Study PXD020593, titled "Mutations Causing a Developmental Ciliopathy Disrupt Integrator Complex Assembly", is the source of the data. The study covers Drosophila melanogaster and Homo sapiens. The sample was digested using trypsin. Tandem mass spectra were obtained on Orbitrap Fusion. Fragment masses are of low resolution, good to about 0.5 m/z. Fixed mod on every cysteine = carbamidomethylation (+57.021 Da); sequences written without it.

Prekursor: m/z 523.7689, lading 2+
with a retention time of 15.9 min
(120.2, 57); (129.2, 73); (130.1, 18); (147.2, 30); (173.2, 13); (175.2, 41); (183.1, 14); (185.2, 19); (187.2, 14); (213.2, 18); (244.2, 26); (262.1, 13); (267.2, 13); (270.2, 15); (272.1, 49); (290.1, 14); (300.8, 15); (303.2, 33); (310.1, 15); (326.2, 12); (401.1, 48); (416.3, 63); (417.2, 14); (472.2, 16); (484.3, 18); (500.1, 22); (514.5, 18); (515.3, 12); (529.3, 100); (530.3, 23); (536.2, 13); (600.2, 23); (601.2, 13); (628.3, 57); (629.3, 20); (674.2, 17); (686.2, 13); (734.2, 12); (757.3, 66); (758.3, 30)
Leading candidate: ECEVLLQR (0.99)
Calculated mass: 1045.5226 Da; Precursor mass error: +0.6 ppm; Matched intensity: 54%; Cleavages seen: 6 of 7; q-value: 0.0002; Protein match: Hyrax (hyx, Q9VHI1); Taxon: Drosophila melanogaster; Measured neutral mass: 1045.523 Da; Residues the ladder does not order: E1-C2
Fragment matches:
529.3,y4
757.3,y6
416.3,y3
628.3,y5
272.1,b2-H2O
401.1,b3-H2O
175.2,y1
303.2,y2
758.3,y6 M+1
530.3,y4 M+1
500.1,b4-H2O
629.3,y5 M+1
290.1,b2
417.2,y3 M+1
262.1,a2